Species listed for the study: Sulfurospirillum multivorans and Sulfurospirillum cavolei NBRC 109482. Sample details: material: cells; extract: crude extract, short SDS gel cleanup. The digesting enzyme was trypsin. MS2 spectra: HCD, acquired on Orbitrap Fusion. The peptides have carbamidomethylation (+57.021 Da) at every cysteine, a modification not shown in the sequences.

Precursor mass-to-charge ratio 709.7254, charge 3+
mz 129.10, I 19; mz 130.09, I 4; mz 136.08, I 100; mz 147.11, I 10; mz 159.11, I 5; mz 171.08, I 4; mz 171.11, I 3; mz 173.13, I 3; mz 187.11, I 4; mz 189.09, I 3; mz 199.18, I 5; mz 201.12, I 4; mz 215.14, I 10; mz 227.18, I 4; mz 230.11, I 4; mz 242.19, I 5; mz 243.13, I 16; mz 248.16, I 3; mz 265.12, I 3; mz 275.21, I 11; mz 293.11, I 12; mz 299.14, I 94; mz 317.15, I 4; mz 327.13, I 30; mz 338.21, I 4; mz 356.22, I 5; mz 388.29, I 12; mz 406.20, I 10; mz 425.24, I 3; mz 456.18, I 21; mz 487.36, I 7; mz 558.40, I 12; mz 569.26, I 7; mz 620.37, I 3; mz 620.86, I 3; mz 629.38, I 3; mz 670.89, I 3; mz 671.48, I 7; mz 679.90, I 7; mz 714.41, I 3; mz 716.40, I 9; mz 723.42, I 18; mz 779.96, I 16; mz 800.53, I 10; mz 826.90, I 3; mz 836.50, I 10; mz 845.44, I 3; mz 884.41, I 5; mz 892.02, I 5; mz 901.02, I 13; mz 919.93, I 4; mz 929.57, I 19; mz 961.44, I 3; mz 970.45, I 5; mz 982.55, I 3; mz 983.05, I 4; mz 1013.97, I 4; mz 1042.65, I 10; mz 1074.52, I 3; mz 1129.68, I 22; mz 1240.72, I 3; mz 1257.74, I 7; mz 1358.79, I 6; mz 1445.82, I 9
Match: YYELLSTQSLEEIAVLKK
Match probability: 99%
Molecular formula: C98H159N21O31 | Calculated monoisotopic mass: 2126.1511 Da | Precursor mass error: +1.5 ppm | Cleavages seen: 17 of 17 | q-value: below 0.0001 | Order not shown by the fragments: none
Matched peaks:
mz 129.10, I 19, ann y1-H2O; mz 130.09, I 4, ann y1-NH3; mz 136.08, I 100, ann imm Y; mz 147.11, I 10, ann y1; mz 159.11, I 5, ann ?; mz 171.08, I 4, ann internal-ST-H2O; mz 171.11, I 3, ann internal-AV; mz 173.13, I 3, ann internal-LS-CO; mz 187.11, I 4, ann ?; mz 189.09, I 3, ann internal-ST; mz 199.18, I 5, ann internal-LL-CO; mz 201.12, I 4, ann internal-LS; mz 215.14, I 10, ann internal-EL-CO; mz 227.18, I 4, ann internal-LL; mz 230.11, I 4, ann internal-TQ; mz 242.19, I 5, ann internal-LK; mz 243.13, I 16, ann internal-EL; mz 248.16, I 3, ann ?; mz 265.12, I 3, ann internal-YE-CO; mz 275.21, I 11, ann y2; mz 293.11, I 12, ann internal-YE; mz 299.14, I 94, ann a2; mz 317.15, I 4, ann internal-STQ; mz 327.13, I 30, ann b2; mz 338.21, I 4, ann internal-ELL-H2O; mz 356.22, I 5, ann internal-ELL; mz 388.29, I 12, ann y3; mz 406.20, I 10, ann internal-YEL; mz 425.24, I 3, ann ?; mz 456.18, I 21, ann b3; mz 487.36, I 7, ann y4; mz 558.40, I 12, ann y5; mz 569.26, I 7, ann b4; mz 620.37, I 3, ann y11-H2O++; mz 620.86, I 3, ann y11-NH3++; mz 629.38, I 3, ann y11++; mz 670.89, I 3, ann y12-H2O++; mz 671.48, I 7, ann y6; mz 679.90, I 7, ann y12++; mz 714.41, I 3, ann y13-H2O++; mz 716.40, I 9, ann ?; mz 723.42, I 18, ann y13++; mz 779.96, I 16, ann y14++; mz 800.53, I 10, ann y7; mz 826.90, I 3, ann ?; mz 836.50, I 10, ann y15++; mz 845.44, I 3, ann ?; mz 884.41, I 5, ann ?; mz 892.02, I 5, ann y16-H2O++; mz 901.02, I 13, ann y16++; mz 919.93, I 4, ann ?; mz 929.57, I 19, ann y8; mz 961.44, I 3, ann ?; mz 970.45, I 5, ann ?; mz 982.55, I 3, ann y17++; mz 983.05, I 4, ann y17++ M+1; mz 1013.97, I 4, ann ?; mz 1042.65, I 10, ann y9; mz 1074.52, I 3, ann ?; mz 1129.68, I 22, ann y10; mz 1240.72, I 3, ann y11-NH3; mz 1257.74, I 7, ann y11; mz 1358.79, I 6, ann y12; mz 1445.82, I 9, ann y13